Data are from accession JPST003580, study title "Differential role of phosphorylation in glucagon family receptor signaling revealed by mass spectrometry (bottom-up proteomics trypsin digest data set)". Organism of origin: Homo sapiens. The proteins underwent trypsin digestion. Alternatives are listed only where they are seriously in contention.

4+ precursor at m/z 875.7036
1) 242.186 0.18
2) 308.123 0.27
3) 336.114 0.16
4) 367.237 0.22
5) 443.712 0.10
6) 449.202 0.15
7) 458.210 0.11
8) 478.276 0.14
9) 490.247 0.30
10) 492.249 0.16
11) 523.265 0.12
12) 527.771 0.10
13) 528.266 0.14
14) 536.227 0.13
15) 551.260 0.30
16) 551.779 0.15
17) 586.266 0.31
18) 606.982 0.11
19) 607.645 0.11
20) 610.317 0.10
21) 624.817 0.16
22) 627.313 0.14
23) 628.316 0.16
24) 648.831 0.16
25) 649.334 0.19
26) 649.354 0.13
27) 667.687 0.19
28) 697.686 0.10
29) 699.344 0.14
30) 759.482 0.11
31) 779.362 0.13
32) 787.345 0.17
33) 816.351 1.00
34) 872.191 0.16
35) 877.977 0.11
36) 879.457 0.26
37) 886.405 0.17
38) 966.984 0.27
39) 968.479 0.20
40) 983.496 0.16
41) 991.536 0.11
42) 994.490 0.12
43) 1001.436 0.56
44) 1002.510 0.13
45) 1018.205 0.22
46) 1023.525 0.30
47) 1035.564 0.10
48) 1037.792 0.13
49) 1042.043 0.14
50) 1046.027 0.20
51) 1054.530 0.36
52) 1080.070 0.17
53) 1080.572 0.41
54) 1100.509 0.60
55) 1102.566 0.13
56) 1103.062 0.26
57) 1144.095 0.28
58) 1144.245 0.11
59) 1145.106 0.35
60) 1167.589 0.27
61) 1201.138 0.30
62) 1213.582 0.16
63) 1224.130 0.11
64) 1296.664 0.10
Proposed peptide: [Carbamidomethyl]-DYIHINIGALELSANHNILQIVDVC[Carbamidomethyl]HDVEK 0.45 or DYIH[Carbamidomethyl]INIGALELSANHNILQIVDVC[Carbamidomethyl]HDVEK 0.10 or D[Carbamidomethyl]YIHINIGALELSANHNILQIVDVC[Carbamidomethyl]HDVEK 0.10 or anything else 0.35
The peaks do not settle the modification site.
Measured neutral mass: 3498.785 Da
Assigned peaks (top candidate):
  1100.509 y9
  1001.436 y8
  1080.572 b19^2+i
  1054.530 b9
  586.266 b4
  1023.525 b18^2
  490.247 y4
  1144.095 b20^2
  966.984 b17^2
  308.123 a2
  1103.062 y19^2+i
  1046.027 y18^2
  649.334 b11^2+i
  787.345 y6
  886.405 y7
  1080.070 b19^2
  648.831 b11^2
  492.249 b8^2
  336.114 b2
  1213.582 y10
  983.496 b8
  449.202 b3
  627.313 y5
  478.276 int. IHIN
  699.344 b5
  1002.510 y17^2
  1102.566 y19^2
  606.982 b16^3
  1296.664 b11
  527.771 b9^2
  443.712 y7^2
  697.686 y18^3